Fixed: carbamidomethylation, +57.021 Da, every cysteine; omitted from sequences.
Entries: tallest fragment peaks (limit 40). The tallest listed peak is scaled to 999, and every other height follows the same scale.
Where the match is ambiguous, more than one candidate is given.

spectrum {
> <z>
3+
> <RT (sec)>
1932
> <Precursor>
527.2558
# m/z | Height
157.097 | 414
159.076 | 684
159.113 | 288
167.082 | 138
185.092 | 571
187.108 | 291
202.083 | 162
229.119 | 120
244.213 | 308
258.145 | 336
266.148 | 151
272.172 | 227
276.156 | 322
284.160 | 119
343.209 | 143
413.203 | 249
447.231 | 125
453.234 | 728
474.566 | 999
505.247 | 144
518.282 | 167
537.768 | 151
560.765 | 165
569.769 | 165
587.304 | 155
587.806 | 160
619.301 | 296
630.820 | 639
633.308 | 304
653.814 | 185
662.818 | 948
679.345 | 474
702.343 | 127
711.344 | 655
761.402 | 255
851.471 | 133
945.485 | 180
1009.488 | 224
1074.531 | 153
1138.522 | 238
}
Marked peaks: {"int PS-CO": 157.097, "b2": 159.076, "int SV-CO": 159.113, "int PS-H2O": 167.082, "int PS": 185.092, "int SV": 187.108, "int VE": 229.119, "y2-H2O": 258.145, "int PSV-H2O": 266.148, "y2": 276.156, "int PSV": 284.160, "int PSVE": 413.203, "y12+++": 474.566, "y8++": 505.247, "y4": 518.282, "y9-CH4SO++": 537.768, "y9-H2O++": 560.765, "y9++": 569.769, "y10-CH4SO++": 587.304, "y10-CH4SO++ isotope": 587.806, "y10++": 619.301, "y11-CH4SO++": 630.820, "y5": 633.308, "y11-H2O++": 653.814, "y11++": 662.818, "y12-CH4SO++": 679.345, "y12-H2O++": 702.343, "y12++": 711.344, "y6": 761.402, "y8-CH4SO": 945.485, "y8": 1009.488, "y9-CH4SO": 1074.531, "y9": 1138.522}
Shortlist:
  SAPSVETM[+15.9949]KDEIEK	99%
PTMs: oxidation on M8 | Molecular formula: C65H110N16O27S | Theoretical neutral mass: 1578.7447 Da | Precursor mass error: +0.5 ppm | Explained intensity: 85% | Bond coverage: 9 of 13 | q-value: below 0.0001 | Observed mass: 1578.746 Da | Order not fixed by the main ion series: S1-A2, T7-M8, E11-I12, E13-K14

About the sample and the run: The material is from Entamoeba histolytica HM-1:IMSS. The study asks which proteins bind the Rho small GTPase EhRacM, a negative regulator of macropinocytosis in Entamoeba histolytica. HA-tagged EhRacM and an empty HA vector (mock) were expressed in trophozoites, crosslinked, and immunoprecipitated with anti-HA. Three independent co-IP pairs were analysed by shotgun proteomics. Sample details: strain: HM-1:IMSS; material: trophozoites; genotype: HA-EhRacM overexpression; treatment: DSP crosslinking; medium: BIS medium; extract: anti-HA co-immunoprecipitation eluate. Proteins were cut into peptides with trypsin. Instrument used: Orbitrap Fusion Lumos.